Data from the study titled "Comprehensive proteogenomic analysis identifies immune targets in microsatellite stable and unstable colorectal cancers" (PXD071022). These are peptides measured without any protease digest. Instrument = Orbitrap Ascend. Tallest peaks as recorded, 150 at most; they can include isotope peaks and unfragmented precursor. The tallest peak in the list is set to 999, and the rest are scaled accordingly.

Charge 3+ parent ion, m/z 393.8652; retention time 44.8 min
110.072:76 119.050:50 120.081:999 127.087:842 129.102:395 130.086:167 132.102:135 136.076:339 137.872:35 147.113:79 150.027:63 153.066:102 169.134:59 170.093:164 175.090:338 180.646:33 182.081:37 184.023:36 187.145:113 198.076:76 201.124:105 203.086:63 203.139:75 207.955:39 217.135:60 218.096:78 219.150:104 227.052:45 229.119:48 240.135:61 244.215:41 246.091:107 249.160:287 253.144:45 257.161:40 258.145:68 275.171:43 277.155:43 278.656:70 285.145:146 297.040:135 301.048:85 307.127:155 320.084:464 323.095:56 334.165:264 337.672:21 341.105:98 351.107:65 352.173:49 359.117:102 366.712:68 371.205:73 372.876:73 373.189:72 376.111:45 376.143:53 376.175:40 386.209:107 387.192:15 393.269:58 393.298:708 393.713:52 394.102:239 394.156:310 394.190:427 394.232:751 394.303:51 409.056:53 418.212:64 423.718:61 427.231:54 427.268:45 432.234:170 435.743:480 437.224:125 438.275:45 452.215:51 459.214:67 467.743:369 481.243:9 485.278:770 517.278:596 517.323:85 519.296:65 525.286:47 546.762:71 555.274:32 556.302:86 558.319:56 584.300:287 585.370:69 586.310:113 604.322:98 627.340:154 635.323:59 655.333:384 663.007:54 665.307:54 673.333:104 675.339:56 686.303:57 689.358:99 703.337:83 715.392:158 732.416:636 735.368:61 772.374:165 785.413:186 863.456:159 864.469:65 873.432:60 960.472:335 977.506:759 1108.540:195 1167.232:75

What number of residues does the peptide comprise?
The peptide is 10 residues long.

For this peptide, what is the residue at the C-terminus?
Lysine, K.

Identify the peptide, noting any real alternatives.
AMNMGRPFQK, very high

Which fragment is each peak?
120.081: imm(F); 129.102: y1-H2O; 130.086: y1-NH3; 147.113: y1; 175.090: a2; 203.086: b2; 257.161: y2-H2O; 258.145: y2-NH3; 275.171: y2; 366.712: y6++; 373.189: internal-PFQ; 423.718: y7-NH3++; 432.234: y7++; 459.214: internal-NMGR; 519.296: y4; 715.392: y6-NH3; 732.416: y6; 863.456: y7; 960.472: y8-NH3; 977.506: y8; 1108.540: y9

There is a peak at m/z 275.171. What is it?
The identity of the m/z 275.171 peak is y2: the last 2 residues (QK), charge 1+.

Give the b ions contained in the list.
b2.